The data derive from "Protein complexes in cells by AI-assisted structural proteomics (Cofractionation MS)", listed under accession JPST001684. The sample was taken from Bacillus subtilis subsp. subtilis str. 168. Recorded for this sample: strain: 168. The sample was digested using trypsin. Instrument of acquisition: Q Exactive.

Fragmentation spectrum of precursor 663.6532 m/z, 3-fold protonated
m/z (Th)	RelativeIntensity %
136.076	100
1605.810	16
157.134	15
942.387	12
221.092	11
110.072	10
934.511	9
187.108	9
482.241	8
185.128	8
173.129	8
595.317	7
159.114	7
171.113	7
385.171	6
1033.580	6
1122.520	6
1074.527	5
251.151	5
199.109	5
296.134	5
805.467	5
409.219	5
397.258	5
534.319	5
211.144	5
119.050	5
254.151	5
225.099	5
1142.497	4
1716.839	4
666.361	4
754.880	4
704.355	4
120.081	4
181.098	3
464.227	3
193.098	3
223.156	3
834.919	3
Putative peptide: YGYPTADGMVESALHHIK (99%)
Molecular formula: C89H133N23O27S | Precursor mass error: -4.2 ppm | Matched intensity: 69% | Bonds covered: 9 of 17 | Protein: 4-hydroxy-3-methylbut-2-en-1-yl diphosphate synthase (flavodoxin) (ispG, P54482) | Species: Bacillus subtilis | Neutral mass: 1987.938 Da | Residues whose order the peaks leave open: Y1-G2, A6-M9, S12-L14, H16-K18
Labelled peaks:
immonium H: 110.072
immonium Y: 136.076
int AL-CO: 157.134
int PT-CO: 171.113
int PT-H2O: 181.098
int AL: 185.128
a2: 193.098
int PT: 199.109
b2: 221.092
int LH-CO: 223.156
int LH: 251.151
int PTAD: 385.171
y3: 397.258
int SALH: 409.219
y4: 534.319
y13^2: 704.355
y14^2: 754.880
y7: 805.467
y8: 934.511
y9: 1033.580
y15: 1605.810